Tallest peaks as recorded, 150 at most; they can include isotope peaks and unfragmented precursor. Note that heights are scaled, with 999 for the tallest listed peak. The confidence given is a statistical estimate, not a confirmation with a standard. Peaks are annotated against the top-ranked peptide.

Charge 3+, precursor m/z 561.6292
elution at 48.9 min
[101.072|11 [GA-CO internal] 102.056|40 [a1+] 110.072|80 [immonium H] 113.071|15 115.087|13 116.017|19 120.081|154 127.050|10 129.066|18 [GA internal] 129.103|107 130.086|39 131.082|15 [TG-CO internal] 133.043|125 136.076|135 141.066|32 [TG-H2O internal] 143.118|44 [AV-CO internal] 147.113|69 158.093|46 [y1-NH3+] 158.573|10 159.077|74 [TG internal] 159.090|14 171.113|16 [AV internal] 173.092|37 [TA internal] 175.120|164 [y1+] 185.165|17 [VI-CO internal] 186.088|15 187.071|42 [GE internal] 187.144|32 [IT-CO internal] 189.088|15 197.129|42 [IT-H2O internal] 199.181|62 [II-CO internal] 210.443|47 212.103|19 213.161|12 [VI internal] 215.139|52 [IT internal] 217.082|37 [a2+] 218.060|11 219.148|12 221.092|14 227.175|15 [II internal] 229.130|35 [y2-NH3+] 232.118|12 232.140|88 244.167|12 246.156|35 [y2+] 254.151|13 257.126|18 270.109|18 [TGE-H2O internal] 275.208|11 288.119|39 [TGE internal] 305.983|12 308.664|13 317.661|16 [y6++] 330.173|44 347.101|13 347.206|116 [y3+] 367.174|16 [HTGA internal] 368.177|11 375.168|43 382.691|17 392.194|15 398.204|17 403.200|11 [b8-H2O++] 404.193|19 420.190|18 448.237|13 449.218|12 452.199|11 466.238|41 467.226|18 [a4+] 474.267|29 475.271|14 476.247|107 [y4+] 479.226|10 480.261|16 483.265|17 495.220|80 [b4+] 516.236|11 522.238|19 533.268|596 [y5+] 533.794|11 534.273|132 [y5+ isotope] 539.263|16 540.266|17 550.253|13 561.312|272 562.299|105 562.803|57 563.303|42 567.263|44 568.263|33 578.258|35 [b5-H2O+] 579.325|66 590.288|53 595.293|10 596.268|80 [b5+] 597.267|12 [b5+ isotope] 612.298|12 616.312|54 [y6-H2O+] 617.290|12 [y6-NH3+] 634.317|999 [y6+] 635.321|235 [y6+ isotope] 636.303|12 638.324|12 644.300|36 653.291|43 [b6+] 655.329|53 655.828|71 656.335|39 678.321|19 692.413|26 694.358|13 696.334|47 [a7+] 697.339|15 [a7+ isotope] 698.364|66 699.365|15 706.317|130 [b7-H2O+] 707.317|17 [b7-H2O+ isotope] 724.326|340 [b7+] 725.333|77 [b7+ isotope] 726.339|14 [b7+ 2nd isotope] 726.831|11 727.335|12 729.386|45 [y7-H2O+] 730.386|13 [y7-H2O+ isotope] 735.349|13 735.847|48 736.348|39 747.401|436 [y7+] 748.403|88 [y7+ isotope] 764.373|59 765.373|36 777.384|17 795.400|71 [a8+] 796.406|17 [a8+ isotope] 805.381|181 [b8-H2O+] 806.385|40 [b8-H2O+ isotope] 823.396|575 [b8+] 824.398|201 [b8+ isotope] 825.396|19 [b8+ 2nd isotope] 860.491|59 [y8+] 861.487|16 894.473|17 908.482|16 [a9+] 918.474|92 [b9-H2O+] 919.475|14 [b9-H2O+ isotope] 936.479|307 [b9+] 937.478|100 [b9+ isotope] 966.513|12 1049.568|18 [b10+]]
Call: EDIHTGAVIITGETAR, 99%
Modifications: none | Mass error: +1.3 ppm | Bonds covered: 12 of 15 | Protein: Ethanolamine reactivating factor for ammonia lyase eutBC (eutA, Q187M4) | Position in protein: 83-98 | Species: Clostridioides difficile

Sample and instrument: The sample under study is from Clostridioides difficile 630. The sample: strain: 630; material: spores; extract: total spore proteins, urea 8 M. The protease used was trypsin. Spectra were recorded on Q Exactive HF using HCD fragmentation.